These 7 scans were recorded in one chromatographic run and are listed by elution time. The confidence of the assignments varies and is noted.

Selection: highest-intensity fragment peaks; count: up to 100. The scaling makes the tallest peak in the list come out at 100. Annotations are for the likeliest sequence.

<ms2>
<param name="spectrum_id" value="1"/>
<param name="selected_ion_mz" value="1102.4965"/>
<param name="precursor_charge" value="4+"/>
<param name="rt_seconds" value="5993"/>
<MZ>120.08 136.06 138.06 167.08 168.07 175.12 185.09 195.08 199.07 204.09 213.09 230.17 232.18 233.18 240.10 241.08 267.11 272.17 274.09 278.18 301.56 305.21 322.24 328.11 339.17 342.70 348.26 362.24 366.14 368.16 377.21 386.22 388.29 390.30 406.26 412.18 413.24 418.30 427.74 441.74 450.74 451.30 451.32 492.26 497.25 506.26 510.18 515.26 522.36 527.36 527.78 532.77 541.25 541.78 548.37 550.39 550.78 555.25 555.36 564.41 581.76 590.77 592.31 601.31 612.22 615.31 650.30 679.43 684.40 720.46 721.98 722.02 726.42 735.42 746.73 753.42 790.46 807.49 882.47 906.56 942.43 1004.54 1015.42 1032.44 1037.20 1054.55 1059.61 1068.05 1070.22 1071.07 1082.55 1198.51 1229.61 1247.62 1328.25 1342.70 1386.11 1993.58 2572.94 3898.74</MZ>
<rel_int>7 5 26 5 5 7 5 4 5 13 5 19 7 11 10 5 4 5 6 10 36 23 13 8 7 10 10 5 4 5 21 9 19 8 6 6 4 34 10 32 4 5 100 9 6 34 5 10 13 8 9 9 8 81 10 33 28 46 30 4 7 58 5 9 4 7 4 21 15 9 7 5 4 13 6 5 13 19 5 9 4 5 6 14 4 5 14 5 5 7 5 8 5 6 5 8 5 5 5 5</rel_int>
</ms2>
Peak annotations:
ion	m/z
y1 +K(tmtpro)	451.32
y2 +V	550.39
y3 +E	679.43
y4 +Q	807.49
y5 +V	906.56
b1 +(tmtpro)-L	418.30
b2 +H	555.36
b2++	278.18
b3 +E	684.40
b3++	342.70
b6++ +S(ph)EE	555.25
b7++ +A	590.77
y4-NH3	790.46
b4-H3PO4	753.42
b4-H3PO4++	377.21
b5-H3PO4	882.47
b5-H3PO4++	441.74
b6-H3PO4++	506.26
b7-H3PO4	1082.55
b7-H3PO4++	541.78
b7-H2O++	581.76
b8-H3PO4	1229.61
b8-H3PO4++	615.31
b9-H3PO4	1342.70
a1	390.30
a2	527.36
internal-PD-CO	185.09
internal-PD	213.09
internal-HE	267.11
internal-PDD	328.11
internal-PGEQ	412.18
F immonium	120.08
whole tag	305.21
First choice: (tmtpro)-LHES(ph)EEAFIPDDSSQYRT(ph)PS(ph)PGEQQQVQEVK(tmtpro)
Assignment confidence: less likely, 30%
Next best: (tmtpro)-LHES(ph)EEAFIPDDS(ph)SQYRTPS(ph)PGEQQQVQEVK(tmtpro) (less likely, 15%); (tmtpro)-LHES(ph)EEAFIPDDSS(ph)QYRTPS(ph)PGEQQQVQEVK(tmtpro) (less likely, 10%); (tmtpro)-LHES(ph)EEAFIPDDS(ph)SQYRT(ph)PSPGEQQQVQEVK(tmtpro) (less likely, 10%)
Observed mass: 4405.957 Da

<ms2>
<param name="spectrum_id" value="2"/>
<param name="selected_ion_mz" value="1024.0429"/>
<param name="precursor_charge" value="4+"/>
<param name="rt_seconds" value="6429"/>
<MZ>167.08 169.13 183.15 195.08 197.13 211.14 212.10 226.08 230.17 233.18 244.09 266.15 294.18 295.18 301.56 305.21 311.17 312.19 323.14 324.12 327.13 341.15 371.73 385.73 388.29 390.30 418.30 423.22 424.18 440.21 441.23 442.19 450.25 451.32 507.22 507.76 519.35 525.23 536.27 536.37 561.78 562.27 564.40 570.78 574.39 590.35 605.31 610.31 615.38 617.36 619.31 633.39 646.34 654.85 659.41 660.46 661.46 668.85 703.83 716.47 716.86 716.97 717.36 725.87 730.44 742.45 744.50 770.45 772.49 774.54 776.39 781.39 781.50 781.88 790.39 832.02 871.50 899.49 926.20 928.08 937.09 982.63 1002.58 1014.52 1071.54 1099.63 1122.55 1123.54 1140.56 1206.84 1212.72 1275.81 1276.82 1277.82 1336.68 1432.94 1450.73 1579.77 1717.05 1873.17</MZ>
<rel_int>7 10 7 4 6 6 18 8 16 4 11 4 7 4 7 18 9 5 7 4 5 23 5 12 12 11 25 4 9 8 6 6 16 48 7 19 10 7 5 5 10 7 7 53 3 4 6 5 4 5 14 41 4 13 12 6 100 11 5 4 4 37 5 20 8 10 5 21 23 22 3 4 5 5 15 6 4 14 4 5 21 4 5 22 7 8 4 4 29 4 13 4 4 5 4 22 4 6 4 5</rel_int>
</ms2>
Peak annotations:
ion	m/z
y1 +K(tmtpro)	451.32
y2 +L	564.40
y3 +P	661.46
y4 +L	774.54
y5 +K(tmtpro)	1206.84
y7 +PE	1432.94
y7++	716.97
y8++ +E	781.50
y9++ +T	832.02
y11 +PL	1873.17
y11++	937.09
b1 +(tmtpro)-I	418.30
b2 +T	519.35
b3 +N	633.39
b4 +H	770.45
b4++	385.73
b5 +E	899.49
b5++	450.25
b6 +D	1014.52
b6++	507.76
b7 +G	1071.54
b7++	536.27
y8-H2O++	772.49
y11-H2O++	928.08
b3-H2O	615.38
b8-H3PO4	1140.56
b8-H3PO4++	570.78
b9-H3PO4++	619.31
b10-H3PO4	1336.68
b10-H3PO4++	668.85
b11-H3PO4	1450.73
b11-H3PO4++	725.87
b12-H3PO4	1579.77
b12-H3PO4++	790.39
a1	390.30
a4	742.45
a5	871.50
internal-PV-CO	169.13
internal-PL-CO	183.15
internal-PV	197.13
internal-PL	211.14
internal-PN	212.10
internal-NE-H2O	226.08
internal-NE	244.09
internal-TPL-H2O	294.18
internal-PVN	311.17
internal-TPL	312.19
internal-NEP-H2O	323.14
internal-NEP	341.15
internal-PVNE	440.21
internal-PLTE	441.23
internal-PNET	442.19
internal-PEK(tmtpro)	659.41
internal-PEK(tmtpro)LPL	982.63
whole tag	305.21
First choice: (tmtpro)-ITNHEDGS(ph)PVNEPNETTPLTEPEK(tmtpro)LPLK(tmtpro) via the M+1 peak
Assignment confidence: almost certain, 99%
Modified residues: a TMTpro tag on the N-terminus, phosphorylation on S8, a TMTpro tag on K24 and a TMTpro tag on K28
Molecular formula: C158[13C]21H291N38[15N]6O61P
Theoretical neutral mass: 4091.1286 Da
Bonds covered: 16 of 27
Observed mass: 4092.142 Da (M+1 peak)
Stretches of unproven order: S8-T17, P18-L19, P22-E23

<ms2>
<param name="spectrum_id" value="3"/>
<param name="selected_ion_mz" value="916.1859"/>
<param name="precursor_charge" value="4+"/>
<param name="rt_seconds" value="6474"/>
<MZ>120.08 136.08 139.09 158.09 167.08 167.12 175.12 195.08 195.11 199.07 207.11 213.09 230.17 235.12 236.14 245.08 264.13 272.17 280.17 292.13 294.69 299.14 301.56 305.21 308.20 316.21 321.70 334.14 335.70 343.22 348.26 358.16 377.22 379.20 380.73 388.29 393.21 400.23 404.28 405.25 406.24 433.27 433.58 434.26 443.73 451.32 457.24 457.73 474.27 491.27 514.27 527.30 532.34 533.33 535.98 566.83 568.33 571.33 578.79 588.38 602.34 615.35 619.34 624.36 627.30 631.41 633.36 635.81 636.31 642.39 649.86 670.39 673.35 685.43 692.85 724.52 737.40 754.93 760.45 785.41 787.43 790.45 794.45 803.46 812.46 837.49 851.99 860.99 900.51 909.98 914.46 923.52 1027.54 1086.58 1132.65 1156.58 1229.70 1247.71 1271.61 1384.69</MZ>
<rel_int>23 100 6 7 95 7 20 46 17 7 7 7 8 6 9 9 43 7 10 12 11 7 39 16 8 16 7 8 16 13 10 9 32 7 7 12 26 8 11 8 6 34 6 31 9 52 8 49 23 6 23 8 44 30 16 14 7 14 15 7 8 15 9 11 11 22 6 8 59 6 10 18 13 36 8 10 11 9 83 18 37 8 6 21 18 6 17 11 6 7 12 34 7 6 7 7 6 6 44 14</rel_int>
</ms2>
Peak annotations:
ion	m/z
y1 +K(tmtpro)	451.32
y2 +H	588.38
y2++	294.69
y3 +P	685.43
y3++	343.22
y9++	673.35
b1 +(tmtpro)-E	434.26
b2 +V	533.33
b3 +H	670.39
b3++	335.70
b4 +D	785.41
b4++	393.21
b5 +E	914.46
b5++	457.73
b6 +L	1027.54
b6++	514.27
b7 +E	1156.58
b7++	578.79
b8 +D	1271.61
b8++	636.31
b9 +L	1384.69
b9++	692.85
y7-H3PO4++	527.30
y9-H3PO4	1247.71
y9-H3PO4++	624.36
y14-H3PO4++	909.98
b8-H2O++	627.30
a3	642.39
internal-PPL	308.20
internal-DEL	358.16
internal-PPPL	405.25
whole tag	305.21
First choice: (tmtpro)-EVHDELEDLPS(ph)PPPPLS(ph)PPPTTS(ph)PHK(tmtpro)
Assignment confidence: about even, 50%
Next best: (tmtpro)-EVHDELEDLPS(ph)PPPPLS(ph)PPPT(ph)TSPHK(tmtpro) (less likely, 30%); (tmtpro)-EVHDELEDLPS(ph)PPPPLS(ph)PPPTT(ph)SPHK(tmtpro) (less likely, 15%)
Observed mass: 3660.714 Da

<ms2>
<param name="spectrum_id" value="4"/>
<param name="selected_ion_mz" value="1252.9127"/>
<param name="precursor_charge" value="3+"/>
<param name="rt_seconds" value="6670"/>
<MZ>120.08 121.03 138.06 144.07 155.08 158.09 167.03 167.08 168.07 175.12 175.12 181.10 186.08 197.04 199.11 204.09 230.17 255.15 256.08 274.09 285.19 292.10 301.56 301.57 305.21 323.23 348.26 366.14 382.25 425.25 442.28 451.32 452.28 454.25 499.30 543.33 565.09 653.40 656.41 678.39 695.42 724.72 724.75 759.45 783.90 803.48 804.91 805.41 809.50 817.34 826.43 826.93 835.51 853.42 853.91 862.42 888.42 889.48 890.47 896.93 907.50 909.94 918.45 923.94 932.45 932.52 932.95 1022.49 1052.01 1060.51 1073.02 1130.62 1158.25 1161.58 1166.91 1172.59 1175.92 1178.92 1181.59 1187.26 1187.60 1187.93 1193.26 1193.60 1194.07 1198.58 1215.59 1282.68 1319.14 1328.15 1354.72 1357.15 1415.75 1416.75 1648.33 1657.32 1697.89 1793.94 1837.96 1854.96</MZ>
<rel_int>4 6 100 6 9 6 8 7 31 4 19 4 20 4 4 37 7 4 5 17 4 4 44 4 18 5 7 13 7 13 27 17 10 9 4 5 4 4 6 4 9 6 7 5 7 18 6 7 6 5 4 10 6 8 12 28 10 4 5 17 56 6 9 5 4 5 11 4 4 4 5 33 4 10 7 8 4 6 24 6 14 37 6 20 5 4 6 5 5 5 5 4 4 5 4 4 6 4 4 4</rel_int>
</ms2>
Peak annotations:
ion	m/z
y1 +R	175.12
y4 +PGL	442.28
y5 +T	543.33
y6 +L	656.41
y7 +F	803.48
y8 +E	932.52
y10 +PT	1130.62
y13 +PTS	1415.75
b1 +(tmtpro)-F	452.28
b3 +SR	695.42
b5 +PD	907.50
b5++	454.25
b11++	804.91
b12++ +D	862.42
y1-NH3	158.09
y4-NH3	425.25
b3-NH3	678.39
b5-H2O	889.48
b5-NH3	890.47
b12-H2O++	853.42
b12-NH3++	853.91
b13-H3PO4++	896.93
b14-H3PO4++	932.45
F immonium	120.08
whole tag	305.21
b11++ isotope	805.41
b14-H3PO4++ isotope	932.95
y13 isotope	1416.75
First choice: (tmtpro)-FSRPDESSQNRDS(ph)APTT(ph)PTSPTEFLTPGLR via the M+1 peak
Assignment confidence: less likely, 30%
Next best: (tmtpro)-FSRPDES(ph)SQNRDSAPTT(ph)PTSPTEFLTPGLR via the M+1 peak (less likely, 25%); (tmtpro)-FSRPDESS(ph)QNRDSAPTT(ph)PTSPTEFLTPGLR via the M+1 peak (less likely, 10%); (tmtpro)-FSRPDESSQNRDS(ph)APTTPTS(ph)PTEFLTPGLR via the M+1 peak (less likely, 5%)
Observed mass: 3755.716 Da (M+1 peak)

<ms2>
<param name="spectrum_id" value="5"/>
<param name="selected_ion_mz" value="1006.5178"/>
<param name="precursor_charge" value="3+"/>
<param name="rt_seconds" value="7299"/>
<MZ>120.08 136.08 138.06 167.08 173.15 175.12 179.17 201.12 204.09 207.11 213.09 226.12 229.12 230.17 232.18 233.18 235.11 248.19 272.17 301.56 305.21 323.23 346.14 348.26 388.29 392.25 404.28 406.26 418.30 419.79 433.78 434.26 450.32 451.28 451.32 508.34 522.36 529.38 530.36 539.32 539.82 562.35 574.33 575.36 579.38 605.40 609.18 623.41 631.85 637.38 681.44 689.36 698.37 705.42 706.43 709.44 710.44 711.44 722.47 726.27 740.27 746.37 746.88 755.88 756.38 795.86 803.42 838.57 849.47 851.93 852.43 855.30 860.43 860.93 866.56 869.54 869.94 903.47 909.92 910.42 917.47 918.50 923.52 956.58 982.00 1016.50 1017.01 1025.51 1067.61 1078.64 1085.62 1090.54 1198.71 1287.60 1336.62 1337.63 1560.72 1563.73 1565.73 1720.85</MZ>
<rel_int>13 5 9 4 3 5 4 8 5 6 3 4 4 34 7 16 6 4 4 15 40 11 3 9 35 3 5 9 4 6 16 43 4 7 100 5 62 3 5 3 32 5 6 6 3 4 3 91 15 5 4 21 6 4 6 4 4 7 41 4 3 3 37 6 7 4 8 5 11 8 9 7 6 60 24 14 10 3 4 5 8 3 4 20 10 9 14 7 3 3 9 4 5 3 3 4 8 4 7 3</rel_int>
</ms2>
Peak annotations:
ion	m/z
y1 +K(tmtpro)	451.32
y2 +A	522.36
y3 +T	623.41
y4 +V	722.47
y5 +F	869.54
y6 +S	956.58
y7 +E	1085.62
y8 +I	1198.71
b1 +(tmtpro)-E	434.26
b2 +K(tmtpro)	866.56
b2++	433.78
b4 +PD	1078.64
b4++	539.82
b8++	795.86
b10++ +LD	909.92
y3-H2O	605.40
y7-H2O	1067.61
b5-H3PO4++	574.33
b6-H3PO4++	631.85
b7-H3PO4++	689.36
b8-H3PO4++	746.88
b9-H3PO4++	803.42
b10-H3PO4	1720.85
b10-H3PO4++	860.93
b11-H3PO4++	917.47
b12-H3PO4++	982.00
b13-H3PO4++	1025.51
a1	406.26
a2	838.57
internal-VT	201.12
internal-SF-CO	207.11
internal-PD	213.09
internal-DL	229.12
internal-SF	235.11
internal-K(tmtpro)P	530.36
F immonium	120.08
whole tag	305.21
b10++ isotope	910.42
First choice: (tmtpro)-EK(tmtpro)PDS(ph)DDDLDIESFVTAK(tmtpro) via the M+1 peak
Assignment confidence: almost certain, 99%
Modified residues: a TMTpro tag on the N-terminus, a TMTpro tag on K2, phosphorylation on S5 and a TMTpro tag on K18
Molecular formula: C110[13C]21H210N23[15N]6O48P
Theoretical neutral mass: 3015.5147 Da
Bonds covered: 12 of 17
Observed mass: 3016.532 Da (M+1 peak)
Stretches of unproven order: P3-D4, S5-D8, L9-D10

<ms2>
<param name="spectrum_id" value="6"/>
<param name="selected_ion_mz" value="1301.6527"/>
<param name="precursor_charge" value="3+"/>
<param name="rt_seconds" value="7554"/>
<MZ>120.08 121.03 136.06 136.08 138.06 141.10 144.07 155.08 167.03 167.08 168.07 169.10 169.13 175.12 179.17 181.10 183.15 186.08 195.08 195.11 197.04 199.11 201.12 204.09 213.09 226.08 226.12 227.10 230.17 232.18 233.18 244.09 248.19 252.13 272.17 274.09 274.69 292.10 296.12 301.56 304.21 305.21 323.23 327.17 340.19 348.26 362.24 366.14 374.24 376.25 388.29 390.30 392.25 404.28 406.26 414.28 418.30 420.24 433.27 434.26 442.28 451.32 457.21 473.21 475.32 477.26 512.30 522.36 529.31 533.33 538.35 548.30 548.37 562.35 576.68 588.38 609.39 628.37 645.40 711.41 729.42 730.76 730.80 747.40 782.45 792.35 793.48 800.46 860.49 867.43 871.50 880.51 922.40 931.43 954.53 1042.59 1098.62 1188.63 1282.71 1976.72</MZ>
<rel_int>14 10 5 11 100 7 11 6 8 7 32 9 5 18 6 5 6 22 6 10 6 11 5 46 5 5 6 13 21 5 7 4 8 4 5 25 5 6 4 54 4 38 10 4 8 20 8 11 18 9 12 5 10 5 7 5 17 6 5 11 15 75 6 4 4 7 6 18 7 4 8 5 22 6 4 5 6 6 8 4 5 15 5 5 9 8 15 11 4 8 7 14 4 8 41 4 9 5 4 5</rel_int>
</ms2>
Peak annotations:
ion	m/z
y1 +K(tmtpro)	451.32
y2 +A	522.36
y3 +S	609.39
y5 +PS	793.48
y6 +S	880.51
b1 +(tmtpro)-H	442.28
b2 +S	529.31
b3 +V	628.37
b4 +T	729.42
b5 +A	800.46
b6 +A	871.50
b4-H2O	711.41
b5-H2O	782.45
b7-H3PO4	954.53
a1	414.28
whole tag	305.21
First choice: (tmtpro)-HSVTAAT(ph)PPPS(ph)PTSGESGDLLSNLLQSPSSAK(tmtpro) via the M+1 peak
Assignment confidence: about even, 40%
Next best: (tmtpro)-HSVTAAT(ph)PPPSPTS(ph)GESGDLLSNLLQSPSSAK(tmtpro) via the M+1 peak (less likely, 10%); (tmtpro)-HSVTAAT(ph)PPPSPTSGES(ph)GDLLSNLLQSPSSAK(tmtpro) via the M+1 peak (less likely, 10%); (tmtpro)-HSVTAAT(ph)PPPSPTSGESGDLLS(ph)NLLQSPSSAK(tmtpro) via the M+1 peak (less likely, 5%)
Observed mass: 3901.936 Da (M+1 peak)

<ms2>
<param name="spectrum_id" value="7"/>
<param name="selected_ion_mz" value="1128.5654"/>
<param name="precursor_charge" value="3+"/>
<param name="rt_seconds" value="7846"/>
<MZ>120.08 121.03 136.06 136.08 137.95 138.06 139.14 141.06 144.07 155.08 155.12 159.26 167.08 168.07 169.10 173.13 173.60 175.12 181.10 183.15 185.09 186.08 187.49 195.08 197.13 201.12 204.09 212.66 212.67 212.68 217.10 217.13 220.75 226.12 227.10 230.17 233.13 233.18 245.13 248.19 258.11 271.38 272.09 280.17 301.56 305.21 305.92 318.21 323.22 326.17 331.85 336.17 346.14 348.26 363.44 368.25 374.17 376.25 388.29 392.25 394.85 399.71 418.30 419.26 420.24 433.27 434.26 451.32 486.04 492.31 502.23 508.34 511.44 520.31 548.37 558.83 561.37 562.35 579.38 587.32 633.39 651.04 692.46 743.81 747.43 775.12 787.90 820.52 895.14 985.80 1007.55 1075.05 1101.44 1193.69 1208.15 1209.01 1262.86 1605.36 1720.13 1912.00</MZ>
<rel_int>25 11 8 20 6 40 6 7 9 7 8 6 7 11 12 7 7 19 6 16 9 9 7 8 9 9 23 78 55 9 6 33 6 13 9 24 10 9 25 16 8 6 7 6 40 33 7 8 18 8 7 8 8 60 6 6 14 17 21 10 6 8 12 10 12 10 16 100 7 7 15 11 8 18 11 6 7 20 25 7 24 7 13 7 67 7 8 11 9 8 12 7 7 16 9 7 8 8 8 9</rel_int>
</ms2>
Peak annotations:
ion	m/z
y1 +K(tmtpro)	451.32
y2 +Q	579.38
y3 +I	692.46
y4 +Q	820.52
y7 +PFE	1193.69
b1 +(tmtpro)-N	419.26
b2 +T	520.31
b3 +L	633.39
b4 +N	747.43
b6 +PY	1007.55
y2-H2O	561.37
y2-NH3	562.35
a2	492.31
internal-EVP	326.17
internal-PFE	374.17
internal-PFEQ	502.23
F immonium	120.08
Y immonium	136.08
whole tag	305.21
First choice: (tmtpro)-NTLNPYY(ph)NESFSFEVPFEQIQK(tmtpro) via the M+1 peak
Assignment confidence: about even, 50%
Next best: (tmtpro)-NTLNPYYNES(ph)FSFEVPFEQIQK(tmtpro) via the M+1 peak (less likely, 20%); (tmtpro)-NTLNPYYNESFS(ph)FEVPFEQIQK(tmtpro) via the M+1 peak (less likely, 10%); (tmtpro)-NTLNPY(ph)YNESFSFEVPFEQIQK(tmtpro) via the M+1 peak (less likely, 5%)
Observed mass: 3382.674 Da (M+1 peak)

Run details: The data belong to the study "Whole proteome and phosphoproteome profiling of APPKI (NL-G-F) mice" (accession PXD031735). Biological source: Mus musculus. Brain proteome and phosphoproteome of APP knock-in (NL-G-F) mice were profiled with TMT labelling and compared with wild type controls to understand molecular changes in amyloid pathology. Sample conditions: material: brain. Enzyme: trypsin. Fragmentation was carried out by HCD, with Q Exactive HF as the instrument.